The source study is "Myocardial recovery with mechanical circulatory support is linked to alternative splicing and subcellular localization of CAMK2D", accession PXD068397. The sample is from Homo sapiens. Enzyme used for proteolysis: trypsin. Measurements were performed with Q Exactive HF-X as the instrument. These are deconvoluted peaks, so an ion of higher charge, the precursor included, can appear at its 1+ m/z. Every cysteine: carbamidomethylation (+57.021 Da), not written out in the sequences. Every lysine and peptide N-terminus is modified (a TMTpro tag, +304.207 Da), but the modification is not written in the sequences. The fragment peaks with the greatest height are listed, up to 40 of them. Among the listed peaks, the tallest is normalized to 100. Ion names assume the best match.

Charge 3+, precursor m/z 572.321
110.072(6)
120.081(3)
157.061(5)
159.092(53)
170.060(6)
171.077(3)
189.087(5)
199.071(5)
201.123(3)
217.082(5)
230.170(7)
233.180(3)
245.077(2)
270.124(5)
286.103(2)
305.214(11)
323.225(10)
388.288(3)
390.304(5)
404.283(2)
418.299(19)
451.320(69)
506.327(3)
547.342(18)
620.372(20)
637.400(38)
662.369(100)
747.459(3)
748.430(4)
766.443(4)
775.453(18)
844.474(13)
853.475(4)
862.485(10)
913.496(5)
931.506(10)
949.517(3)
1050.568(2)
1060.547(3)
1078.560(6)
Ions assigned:
159.09	immonium W
189.09	int(SE-CO)
199.07	int(SE-H2O)
201.12	int(LS)
217.08	int(SE)
245.08	int(ED)
305.21	cleaved tag
390.30	a1
418.30	b1
451.32	y1
547.34	b2
620.37	y2-NH3
637.40	y2
662.37	b3
747.46	a4
748.43	y3-H2O
766.44	y3
775.45	b4
844.47	b5-H2O
853.48	y4
862.49	b5
931.51	b6-H2O
949.52	b6
1050.57	a7
1060.55	b7-H2O
1078.56	b7
Candidate: LEDLSSEWK
Certainty: 99%
Mods: only the fixed ones
Calculated monoisotopic mass: 1713.9434 Da
Matched intensity: 87%
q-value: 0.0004
Protein's organism: Homo sapiens
Precursor neutral mass: 1713.941 Da